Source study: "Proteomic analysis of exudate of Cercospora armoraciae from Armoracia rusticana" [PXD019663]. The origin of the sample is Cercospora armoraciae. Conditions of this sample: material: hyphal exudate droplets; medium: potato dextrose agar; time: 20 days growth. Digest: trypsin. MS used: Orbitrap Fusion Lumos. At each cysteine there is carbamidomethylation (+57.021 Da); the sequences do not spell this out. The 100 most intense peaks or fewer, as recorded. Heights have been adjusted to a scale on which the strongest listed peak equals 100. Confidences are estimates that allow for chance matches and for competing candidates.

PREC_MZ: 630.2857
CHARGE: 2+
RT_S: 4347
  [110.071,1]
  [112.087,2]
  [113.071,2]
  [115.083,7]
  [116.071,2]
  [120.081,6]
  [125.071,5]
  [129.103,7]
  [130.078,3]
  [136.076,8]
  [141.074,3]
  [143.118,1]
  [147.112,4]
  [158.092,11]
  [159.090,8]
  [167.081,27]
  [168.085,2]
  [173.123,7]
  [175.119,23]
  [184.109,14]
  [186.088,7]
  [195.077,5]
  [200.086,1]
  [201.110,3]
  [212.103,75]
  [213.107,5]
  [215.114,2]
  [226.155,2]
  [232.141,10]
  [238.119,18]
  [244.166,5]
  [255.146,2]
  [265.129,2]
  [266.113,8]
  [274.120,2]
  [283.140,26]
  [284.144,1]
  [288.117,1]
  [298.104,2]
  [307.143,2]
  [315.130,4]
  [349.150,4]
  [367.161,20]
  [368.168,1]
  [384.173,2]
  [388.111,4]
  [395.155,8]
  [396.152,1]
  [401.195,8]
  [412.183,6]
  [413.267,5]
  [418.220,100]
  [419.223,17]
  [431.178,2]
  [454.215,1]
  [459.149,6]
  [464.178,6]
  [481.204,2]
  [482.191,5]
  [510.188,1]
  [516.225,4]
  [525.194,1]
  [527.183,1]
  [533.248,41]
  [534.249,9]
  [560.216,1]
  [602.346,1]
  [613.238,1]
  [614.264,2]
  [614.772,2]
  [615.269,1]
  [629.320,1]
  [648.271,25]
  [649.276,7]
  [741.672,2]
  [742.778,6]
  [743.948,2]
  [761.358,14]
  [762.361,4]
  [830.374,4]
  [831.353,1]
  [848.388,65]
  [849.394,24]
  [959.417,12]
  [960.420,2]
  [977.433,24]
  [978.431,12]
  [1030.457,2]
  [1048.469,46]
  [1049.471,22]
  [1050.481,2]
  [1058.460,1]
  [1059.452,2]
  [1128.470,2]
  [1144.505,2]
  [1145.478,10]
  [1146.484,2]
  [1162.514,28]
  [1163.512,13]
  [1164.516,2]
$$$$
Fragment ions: 175.12 -> y1 +R, 232.14 -> y2 +G, 418.22 -> y3 +W, 533.25 -> y4 +D, 648.27 -> y5 +D, 761.36 -> y6 +I, 848.39 -> y7 +S, 977.43 -> y8 +E, 1048.47 -> y9 +A, 1162.51 -> y10 +N, 212.10 -> b2 +PN, 283.14 -> b3 +A, 412.18 -> b4 +E, 158.09 -> y1-NH3, 215.11 -> y2-NH3, 401.20 -> y3-NH3, 516.23 -> y4-NH3, 830.37 -> y7-H2O, 959.42 -> y8-H2O, 1030.46 -> y9-H2O, 1144.51 -> y10-H2O, 1145.48 -> y10-NH3, 195.08 -> b2-NH3, 265.13 -> b3-H2O, 266.11 -> b3-NH3, 395.16 -> b4-NH3, 481.20 -> b5-H2O, 482.19 -> b5-NH3, 184.11 -> a2, 255.15 -> a3, 186.09 -> internal NA, 288.12 -> internal AES, 315.13 -> internal NAE, 431.18 -> internal SIDD, 112.09 -> immonium R-NH3, 159.09 -> immonium W, 213.11 -> b2+i, 284.14 -> b3+i, 419.22 -> y3+i, 534.25 -> y4+i, 649.28 -> y5+i, 762.36 -> y6+i, 849.39 -> y7+i, 960.42 -> y8-H2O+i, 978.43 -> y8+i, 1049.47 -> y9+i, 1050.48 -> y9+2i, 1146.48 -> y10-NH3+i, 1163.51 -> y10+i, 1164.52 -> y10+2i
Best hit: PNAESIDDWGR (prob. 99%)
Mods: none | Elemental formula: C53H78N16O20 | Monoisotopic mass: 1258.5578 Da | Mass error: -0.8 ppm | Intensity explained: 79% | Cleavages seen: 10 of 10 | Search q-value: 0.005 | From protein: Glucose-methanol-choline oxidoreductase N-terminal domain-containing protein (CKM354_000878900, A0A9P3FFN3) | Stretches of unproven order: none